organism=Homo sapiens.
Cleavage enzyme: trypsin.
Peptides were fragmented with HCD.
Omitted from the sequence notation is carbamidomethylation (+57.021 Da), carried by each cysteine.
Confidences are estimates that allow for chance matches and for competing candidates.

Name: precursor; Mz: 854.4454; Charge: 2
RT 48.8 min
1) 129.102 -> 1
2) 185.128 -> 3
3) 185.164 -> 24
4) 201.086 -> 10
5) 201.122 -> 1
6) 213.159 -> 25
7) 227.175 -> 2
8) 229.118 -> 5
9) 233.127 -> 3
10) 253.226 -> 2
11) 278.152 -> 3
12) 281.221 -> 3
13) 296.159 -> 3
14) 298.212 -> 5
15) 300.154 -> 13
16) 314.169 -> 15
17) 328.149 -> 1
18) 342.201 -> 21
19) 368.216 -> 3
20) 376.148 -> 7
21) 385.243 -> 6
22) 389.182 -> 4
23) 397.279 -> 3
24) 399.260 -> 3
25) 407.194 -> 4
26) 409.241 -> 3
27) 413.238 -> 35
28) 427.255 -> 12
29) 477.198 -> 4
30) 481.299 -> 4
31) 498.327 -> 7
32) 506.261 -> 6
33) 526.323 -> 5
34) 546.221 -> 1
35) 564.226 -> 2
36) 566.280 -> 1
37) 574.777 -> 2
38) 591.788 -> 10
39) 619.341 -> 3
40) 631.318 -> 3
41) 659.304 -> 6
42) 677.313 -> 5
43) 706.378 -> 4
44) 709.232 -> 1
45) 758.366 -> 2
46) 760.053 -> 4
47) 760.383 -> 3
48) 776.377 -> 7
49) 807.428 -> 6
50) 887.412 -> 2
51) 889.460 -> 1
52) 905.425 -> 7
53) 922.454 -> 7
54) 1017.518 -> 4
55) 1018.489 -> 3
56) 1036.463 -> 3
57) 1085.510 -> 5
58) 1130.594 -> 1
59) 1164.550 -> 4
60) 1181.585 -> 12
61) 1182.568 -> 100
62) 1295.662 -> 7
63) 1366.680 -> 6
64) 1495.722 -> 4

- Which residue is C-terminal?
  Residue: lysine (K).

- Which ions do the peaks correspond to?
  129.102 -> y1-H2O | 185.128 -> internal AL | 185.164 -> a2 | 201.086 -> internal EA | 201.122 -> internal SL | 213.159 -> b2 | 229.118 -> internal VE | 278.152 -> y2 | 296.159 -> internal EAL-H2O | 300.154 -> internal VEA | 314.169 -> internal EAL | 342.201 -> b3 | 376.148 -> internal PYN(deam) | 385.243 -> a4 | 389.182 -> y3-H2O | 407.194 -> y3 | 413.238 -> b4 | 477.198 -> internal PYN(deam)T | 498.327 -> a5 | 506.261 -> y4 | 526.323 -> b5 | 564.226 -> internal PYN(deam)TS | 591.788 -> y10(2+) | 619.341 -> y5 | 677.313 -> internal PYN(deam)TSL | 706.378 -> y6 | 807.428 -> y7 | 905.425 -> y8-NH3 | 922.454 -> y8 | 1085.510 -> y9 | 1164.550 -> y10-H2O | 1182.568 -> y10 | 1295.662 -> y11 | 1366.680 -> y12 | 1495.722 -> y13

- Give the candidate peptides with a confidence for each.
  #1 LVEALPYN(deam)TSLVEMK: confident, 99%

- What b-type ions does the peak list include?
  b2, b3, b4 and b5.

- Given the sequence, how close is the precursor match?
  The calculated value is m/z 854.4473, and the resulting error is -2.2 ppm.

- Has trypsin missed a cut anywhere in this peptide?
  No site was missed.